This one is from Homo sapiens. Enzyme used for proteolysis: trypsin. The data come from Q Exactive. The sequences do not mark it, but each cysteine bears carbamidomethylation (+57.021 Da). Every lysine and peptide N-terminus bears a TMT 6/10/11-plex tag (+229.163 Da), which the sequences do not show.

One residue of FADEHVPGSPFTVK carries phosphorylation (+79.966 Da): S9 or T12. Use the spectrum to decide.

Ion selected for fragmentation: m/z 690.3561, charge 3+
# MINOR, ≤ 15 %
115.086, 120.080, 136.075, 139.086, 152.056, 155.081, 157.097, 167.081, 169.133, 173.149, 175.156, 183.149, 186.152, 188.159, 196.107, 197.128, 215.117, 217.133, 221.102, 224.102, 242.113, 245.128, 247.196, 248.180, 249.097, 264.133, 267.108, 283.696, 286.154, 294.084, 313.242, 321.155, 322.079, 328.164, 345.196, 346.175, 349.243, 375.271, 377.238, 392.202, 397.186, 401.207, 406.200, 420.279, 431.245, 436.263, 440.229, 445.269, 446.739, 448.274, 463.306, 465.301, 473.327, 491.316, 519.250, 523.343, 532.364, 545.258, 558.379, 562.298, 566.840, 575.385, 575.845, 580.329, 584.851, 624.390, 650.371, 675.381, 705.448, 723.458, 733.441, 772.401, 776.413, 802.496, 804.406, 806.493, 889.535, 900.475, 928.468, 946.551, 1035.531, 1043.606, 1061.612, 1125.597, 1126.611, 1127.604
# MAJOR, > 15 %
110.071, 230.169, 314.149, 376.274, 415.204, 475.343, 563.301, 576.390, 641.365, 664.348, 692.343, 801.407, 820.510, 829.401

y3 at 576.390, y4 at 723.458 and y5 at 820.510: consistent with S9, not with T12. The site is S9: FADEHVPGS(+79.97)PFTVK.

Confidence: 0.99
Annotation: 376.274 is y1 +K | 475.343 is y2 +V | 576.390 is y3 +T | 723.458 is y4 +F | 820.510 is y5 +P | 377.238 is b1 +F | 448.274 is b2 +A | 563.301 is b3 +D | 692.343 is b4 +E | 829.401 is b5 +H | 415.204 is b5++ | 928.468 is b6 +V | 558.379 is y3-H2O | 705.448 is y4-H2O | 802.496 is y5-H2O | 889.535 is y6-H3PO4 | 445.269 is y6-H3PO4++ | 946.551 is y7-H3PO4 | 1043.606 is y8-H3PO4 | 406.200 is b5-H2O++ | 349.243 is a1 | 420.279 is a2 | 664.348 is a4 | 801.407 is a5 | 900.475 is a6 | 155.081 is int(PG) | 169.133 is int(VP-CO) | 197.128 is int(VP) | 217.133 is int(PF-CO) | 245.128 is int(PF) | 249.097 is int(EH-H2O) | 267.108 is int(EH) | 322.079 is int(PGS(+79.97)) | 328.164 is int(PFT-H2O) | 346.175 is int(PFT) | 110.071 is Imm-H | 120.080 is Imm-F | 230.169 is tag ion